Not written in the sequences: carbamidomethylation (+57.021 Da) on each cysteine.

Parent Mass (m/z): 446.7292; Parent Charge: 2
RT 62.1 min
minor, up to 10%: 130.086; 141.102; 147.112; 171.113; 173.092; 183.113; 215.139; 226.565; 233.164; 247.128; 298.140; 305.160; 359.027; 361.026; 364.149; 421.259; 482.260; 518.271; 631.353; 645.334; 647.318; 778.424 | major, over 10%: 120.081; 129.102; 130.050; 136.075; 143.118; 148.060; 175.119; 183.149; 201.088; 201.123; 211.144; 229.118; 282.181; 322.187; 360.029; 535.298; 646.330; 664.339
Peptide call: DLENVFR
Conf.: firm
Competing matches: n/a
Mods: none; Formula: C39H61N11O13; Precursor error: -1.3 ppm; Share of listed intensity explained: 47%; Bond coverage: 5 of 6; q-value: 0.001; Protein: Methyl-accepting chemotaxis protein (Ferpe_0433, H9UAN0); Residues: 46-52; Species: Fervidobacterium pennivorans; Stretches of unproven order: D1-L2
Peak labels:
- F immonium, 120.081
- y1, 175.119
- a2, 201.123
- b2, 229.118
- y2-17, 305.160
- y2, 322.187
- y3, 421.259
- y4-17, 518.271
- y4, 535.298
- y5-18, 646.330
- y5-17, 647.318
- y5, 664.339

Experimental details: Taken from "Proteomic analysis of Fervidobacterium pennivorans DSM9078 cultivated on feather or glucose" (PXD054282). The sample was obtained from Fervidobacterium pennivorans DSM 9078. Experimental condition: strain: DSM 9078; genome: CP003260. The proteins were cleaved with trypsin. The instrument was Orbitrap Exploris 480.